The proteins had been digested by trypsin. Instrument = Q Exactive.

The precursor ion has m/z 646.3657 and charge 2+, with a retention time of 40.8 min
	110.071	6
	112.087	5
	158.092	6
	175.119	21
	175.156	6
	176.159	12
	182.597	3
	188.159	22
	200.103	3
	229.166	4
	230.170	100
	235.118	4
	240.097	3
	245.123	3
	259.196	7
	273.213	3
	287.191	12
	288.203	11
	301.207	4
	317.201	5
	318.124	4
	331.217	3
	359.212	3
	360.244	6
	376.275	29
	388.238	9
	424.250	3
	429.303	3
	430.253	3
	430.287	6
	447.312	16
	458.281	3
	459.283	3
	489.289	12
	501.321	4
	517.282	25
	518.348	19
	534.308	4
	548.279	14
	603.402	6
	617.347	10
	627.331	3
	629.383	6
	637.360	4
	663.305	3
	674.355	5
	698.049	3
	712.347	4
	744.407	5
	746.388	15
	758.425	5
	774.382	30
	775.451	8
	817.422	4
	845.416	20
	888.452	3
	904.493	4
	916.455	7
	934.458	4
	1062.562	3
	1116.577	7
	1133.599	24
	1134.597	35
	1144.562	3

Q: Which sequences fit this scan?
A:
- [TMT6plex]-GTEQEAAK[TMT6plex] (high, 99%)

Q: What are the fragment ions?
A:
- 230.170: tag ion
- 774.382: b5
- 376.275: y1
- 517.282: b3
- 845.416: b6
- 518.348: y3
- 447.312: y2
- 746.388: a5
- 489.289: a3
- 287.191: b1
- 388.238: b2
- 775.451: y5
- 916.455: b7
- 259.196: a1
- 430.287: y2-NH3
- 629.383: y4-H2O
- 360.244: a2
- 758.425: y5-NH3
- 817.422: a6
- 637.360: parent-H2O++
- 904.493: y6
- 501.321: y3-NH3
- 627.331: b4-H2O
- 429.303: y2-H2O

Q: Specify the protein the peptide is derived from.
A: Thyroid hormone receptor-associated protein 3 (THRAP3, Q9Y2W1), residues 661 to 668.

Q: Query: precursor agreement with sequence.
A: The error is -1.3 ppm relative to the theoretical m/z of 646.3665.